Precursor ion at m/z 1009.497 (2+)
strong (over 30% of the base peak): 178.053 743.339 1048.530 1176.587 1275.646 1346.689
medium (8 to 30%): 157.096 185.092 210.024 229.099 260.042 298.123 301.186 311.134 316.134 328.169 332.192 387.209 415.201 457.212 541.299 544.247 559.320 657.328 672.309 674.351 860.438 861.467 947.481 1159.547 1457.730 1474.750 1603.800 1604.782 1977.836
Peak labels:
ion	m/z
a2	157.096
b2	185.092
PM internal	229.099
b3-H2O	298.123
b3	316.134
PMV internal	328.169
y3	332.192
a4	387.209
b4	415.201
PMVE internal	457.212
b5	544.247
y5	559.320
y6-NH3	657.328
b6	672.309
y6	674.351
b7	743.339
y8	860.438
y9	947.481
y10	1048.530
y11-NH3	1159.547
y11	1176.587
y12	1275.646
y13	1346.689
y14-NH3	1457.730
y14	1474.750
y15	1603.800
Possible identities:
- SPMVEQAVQTSSVDNLNAK (prob. 0.99)
Modified residues: none | Formula: C83H140N24O32S | Theoretical neutral mass: 2016.9786 Da | Intensity explained: 74% | Cleavages seen: 13 of 18 | Source protein: Protein LSM14 homolog B (Lsm14b, Q8CGC4) | Protein's organism: Mus musculus | Observed mass: 2016.979 Da | Residues the ladder does not order: S1-P2, S12-V13, N15-L16, N17-K19

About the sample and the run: Organism: Mus musculus. Recorded for this sample: strain: EGFP-SSC cell line; material: spermatogonial stem cell lysate; treatment: H3K9me2 peptide bait; time: 48 h differentiation co-culture; extract: biotin-streptavidin peptide pull-down, on-bead digest. Digest: trypsin. Spectra from Orbitrap Fusion Lumos. Fragments with a clear isotope pattern were recalculated as singly charged ions.